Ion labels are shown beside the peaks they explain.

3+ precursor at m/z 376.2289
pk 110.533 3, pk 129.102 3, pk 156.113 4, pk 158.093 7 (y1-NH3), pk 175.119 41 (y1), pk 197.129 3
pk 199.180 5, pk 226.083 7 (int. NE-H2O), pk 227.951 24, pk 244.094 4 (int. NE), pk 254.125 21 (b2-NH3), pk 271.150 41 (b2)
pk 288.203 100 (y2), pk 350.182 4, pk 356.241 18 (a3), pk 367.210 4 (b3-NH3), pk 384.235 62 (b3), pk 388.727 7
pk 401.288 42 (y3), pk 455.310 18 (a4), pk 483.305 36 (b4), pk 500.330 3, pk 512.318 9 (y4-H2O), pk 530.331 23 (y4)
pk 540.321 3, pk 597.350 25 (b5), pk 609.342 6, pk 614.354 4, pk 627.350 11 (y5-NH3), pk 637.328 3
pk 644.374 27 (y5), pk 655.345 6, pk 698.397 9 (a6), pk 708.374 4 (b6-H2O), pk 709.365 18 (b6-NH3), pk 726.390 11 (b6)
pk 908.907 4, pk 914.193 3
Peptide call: NRLVNELIR - 99%
Formula: C48H87N17O14
Theoretical neutral mass: 1125.6618 Da
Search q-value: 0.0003
Protein match: Platelet-activating factor acetylhydrolase IB subunit alpha1 (Pafah1b3, G5AZR4)
Protein positions: 152-160
Protein's organism: Heterocephalus glaber
Measured neutral mass: 1125.665 Da

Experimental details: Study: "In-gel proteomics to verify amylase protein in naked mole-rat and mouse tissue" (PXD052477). Species listed for the study: Mus musculus and Heterocephalus glaber. Conditions of this sample: extract: in-gel tryptic digest. Digestion of the proteins employed trypsin. Recorded with HCD fragmentation (instrument: Orbitrap Exploris 480).